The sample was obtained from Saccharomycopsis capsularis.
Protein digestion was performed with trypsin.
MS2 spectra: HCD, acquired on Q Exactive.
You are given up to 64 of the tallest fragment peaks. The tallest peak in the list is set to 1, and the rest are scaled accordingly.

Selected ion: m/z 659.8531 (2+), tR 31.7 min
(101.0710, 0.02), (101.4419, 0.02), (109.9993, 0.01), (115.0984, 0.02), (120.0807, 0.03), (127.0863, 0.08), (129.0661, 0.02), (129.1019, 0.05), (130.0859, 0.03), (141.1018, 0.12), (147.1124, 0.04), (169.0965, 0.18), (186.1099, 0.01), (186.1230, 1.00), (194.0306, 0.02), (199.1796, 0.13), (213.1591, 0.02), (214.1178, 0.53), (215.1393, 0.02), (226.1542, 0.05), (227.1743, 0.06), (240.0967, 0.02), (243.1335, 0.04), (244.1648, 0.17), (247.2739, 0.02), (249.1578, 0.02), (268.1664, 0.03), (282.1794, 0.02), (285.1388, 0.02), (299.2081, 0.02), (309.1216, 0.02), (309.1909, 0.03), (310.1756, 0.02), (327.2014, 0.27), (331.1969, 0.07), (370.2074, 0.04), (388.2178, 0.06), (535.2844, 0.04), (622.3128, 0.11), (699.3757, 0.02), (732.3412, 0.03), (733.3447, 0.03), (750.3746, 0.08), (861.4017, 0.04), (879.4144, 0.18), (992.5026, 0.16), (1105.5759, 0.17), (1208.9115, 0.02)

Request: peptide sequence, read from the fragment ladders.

The precursor sits at m/z 659.8531 with charge 2+, so the neutral mass is 1317.692 Da.

Starting from water plus a proton (19.018), the y series reads from the C-terminus:
y1 147.1124: +128.0946 = K
y2 244.1648: +97.0524 = P
y3 331.1969: +87.0321 = S
y4 388.2178: +57.0209 = G
y5 535.2844: +147.0666 = F
y6 622.3128: +87.0284 = S
y7 750.3746: +128.0618 = Q
y8 879.4144: +129.0398 = E
y9 992.5026: +113.0882 = L/I
y10 1105.5759: +113.0733 = L/I
From the last y ion up to MH+: 213.12 = perhaps G + R, or N + V (order unknown)

b ladder as read from the N-terminus, with a proton (1.007) as the base:
b2 214.1178: +213.1105 = perhaps G + R, or N + V (order unknown)
b3 327.2014: +113.0836 = L/I

These steps get as far as <gap 213.1105>LLEQSFGSPK, leaving the gaps open. Mass does not tell L from I, so L stands for either.

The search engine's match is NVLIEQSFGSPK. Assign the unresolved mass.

213.1105: NV, 213.111 by calculation
Total: 1317.693 Da calculated, 1317.692 Da from the precursor.

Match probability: 0.99
Peak identities:
147.1124,y1
244.1648,y2
331.1969,y3
388.2178,y4
535.2844,y5
622.3128,y6
750.3746,y7
879.4144,y8
992.5026,y9
1105.5759,y10
214.1178,b2
327.2014,b3
129.1019,y1-H2O
130.0859,y1-NH3
226.1542,y2-H2O
370.2074,y4-H2O
733.3447,y7-NH3
861.4017,y8-H2O
309.1909,b3-H2O
310.1756,b3-NH3
186.1230,a2
299.2081,a3
199.1796,int LI-CO
213.1591,int VL
215.1393,int IE-CO
227.1743,int LI
243.1335,int IE
101.0710,imm. Q
120.0807,imm. F